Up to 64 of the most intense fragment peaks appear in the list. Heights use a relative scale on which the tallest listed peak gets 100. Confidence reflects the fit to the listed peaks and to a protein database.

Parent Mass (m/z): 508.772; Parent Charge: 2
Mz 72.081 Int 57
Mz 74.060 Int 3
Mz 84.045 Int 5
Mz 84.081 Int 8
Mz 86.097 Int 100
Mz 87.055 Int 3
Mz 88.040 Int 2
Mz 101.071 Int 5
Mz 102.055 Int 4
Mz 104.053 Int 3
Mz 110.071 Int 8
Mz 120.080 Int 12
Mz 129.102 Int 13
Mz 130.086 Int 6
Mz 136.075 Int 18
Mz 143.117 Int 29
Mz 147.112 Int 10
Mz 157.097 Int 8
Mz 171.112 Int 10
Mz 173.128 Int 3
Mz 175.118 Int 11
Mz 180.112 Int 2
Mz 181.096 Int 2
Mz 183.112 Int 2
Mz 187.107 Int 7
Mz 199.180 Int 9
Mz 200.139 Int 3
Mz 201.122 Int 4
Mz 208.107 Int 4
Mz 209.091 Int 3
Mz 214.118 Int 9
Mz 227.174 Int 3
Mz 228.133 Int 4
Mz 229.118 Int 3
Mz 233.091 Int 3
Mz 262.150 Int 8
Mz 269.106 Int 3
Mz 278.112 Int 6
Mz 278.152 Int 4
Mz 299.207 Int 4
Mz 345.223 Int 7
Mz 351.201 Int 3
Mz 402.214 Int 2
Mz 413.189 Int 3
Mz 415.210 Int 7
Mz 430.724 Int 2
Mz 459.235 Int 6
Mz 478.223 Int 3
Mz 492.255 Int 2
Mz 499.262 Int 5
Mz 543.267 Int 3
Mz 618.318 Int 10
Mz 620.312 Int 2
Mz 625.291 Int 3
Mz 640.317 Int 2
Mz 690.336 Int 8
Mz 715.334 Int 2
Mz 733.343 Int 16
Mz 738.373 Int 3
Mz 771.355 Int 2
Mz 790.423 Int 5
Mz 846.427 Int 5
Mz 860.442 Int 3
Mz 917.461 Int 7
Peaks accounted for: 147.112 is y1, 278.152 is y2, 415.210 is y3, 543.267 is y4, 690.336 is y5, 402.214 is y6(2+), 860.442 is y7, 430.724 is y7(2+), 917.461 is y8, 459.235 is y8(2+), 157.097 is b2, 214.118 is b3, 130.086 is y1-17, 129.102 is a2, 143.117 is internal GL-28, 171.112 is internal GL, 228.133 is internal GGL, 269.106 is internal HM, 413.189 is internal FQH, 72.081 is imm(V), 84.045 is imm(Q-17), 84.081 is imm(K-17), 86.097 is imm(L/I), 101.071 is imm(Q), 104.053 is imm(M), 110.071 is imm(H), 120.080 is imm(F)
Candidate: VGGLFQHMK (99%)
PTMs: none
Monoisotopic mass: 1015.5273 Da
Backbone bonds with an ion: 8 of 8
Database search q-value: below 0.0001
Protein match: GDP-L-fucose synthase (GFUS, A0A671UWY8)
Precursor neutral mass: 1015.529 Da
Residues whose order the peaks leave open: none

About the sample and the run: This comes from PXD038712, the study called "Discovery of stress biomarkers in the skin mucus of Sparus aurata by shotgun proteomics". The sample was sourced from Sparus aurata. The sample: material: skin mucus; treatment: hypoxia. Protein digestion was performed with trypsin. Instrument | Q Exactive.